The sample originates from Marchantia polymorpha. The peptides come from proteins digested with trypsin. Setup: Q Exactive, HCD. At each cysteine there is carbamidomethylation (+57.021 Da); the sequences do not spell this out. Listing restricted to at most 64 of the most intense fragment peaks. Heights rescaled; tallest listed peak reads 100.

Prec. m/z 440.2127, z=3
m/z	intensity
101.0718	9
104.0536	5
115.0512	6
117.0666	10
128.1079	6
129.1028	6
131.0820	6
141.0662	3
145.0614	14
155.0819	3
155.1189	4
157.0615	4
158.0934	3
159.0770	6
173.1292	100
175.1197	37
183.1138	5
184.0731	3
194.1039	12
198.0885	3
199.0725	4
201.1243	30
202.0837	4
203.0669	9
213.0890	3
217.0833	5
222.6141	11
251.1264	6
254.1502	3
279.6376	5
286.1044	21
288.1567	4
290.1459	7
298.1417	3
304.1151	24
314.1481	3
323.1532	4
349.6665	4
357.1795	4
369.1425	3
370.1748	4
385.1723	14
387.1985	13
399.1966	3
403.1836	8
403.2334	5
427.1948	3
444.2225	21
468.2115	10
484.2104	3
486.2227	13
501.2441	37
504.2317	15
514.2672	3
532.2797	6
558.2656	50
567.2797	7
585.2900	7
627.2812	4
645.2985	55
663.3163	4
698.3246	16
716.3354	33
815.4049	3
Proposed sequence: TVSDTVASGGGPDR, 99%
Modifications: none | Chemical formula: C52H87N17O23 | Calculated monoisotopic mass: 1317.6161 Da | Mass error: +0.2 ppm | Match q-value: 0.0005 | Neutral mass: 1317.616 Da | Specificity: one end was not made by the enzyme | Stretches of unproven order: T1-V2
Annotation:
- y1, 175.12
- y2, 290.15
- y3, 387.20
- y3²⁺, 194.10
- y4, 444.22
- y4²⁺, 222.61
- y5, 501.24
- y5²⁺, 251.13
- y6, 558.27
- y6²⁺, 279.64
- y7, 645.30
- y7²⁺, 323.15
- y8, 716.34
- y9, 815.40
- b2, 201.12
- b3, 288.16
- b4, 403.18
- b5, 504.23
- y1-NH3, 158.09
- y3-NH3, 370.17
- y4-NH3, 427.19
- y7-H2O, 627.28
- y7-H2O²⁺, 314.15
- y8-H2O, 698.32
- y8-H2O²⁺, 349.67
- y9-H2O²⁺, 399.20
- b2-H2O, 183.11
- b4-H2O, 385.17
- b5-H2O, 486.22
- b6-H2O, 585.29
- a2, 173.13
- int. GG, 115.05
- int. SG-CO, 117.07
- int. AS-CO, 131.08
- int. AS-H2O, 141.07
- int. SG, 145.06
- int. GP, 155.08
- int. AS, 159.08
- int. SGG-H2O, 184.07
- int. DT-H2O, 199.07
- int. SGG, 202.08
- int. SD, 203.07
- int. PD, 213.09
- int. DT, 217.08
- int. SDT-H2O, 286.10
- int. SDT, 304.12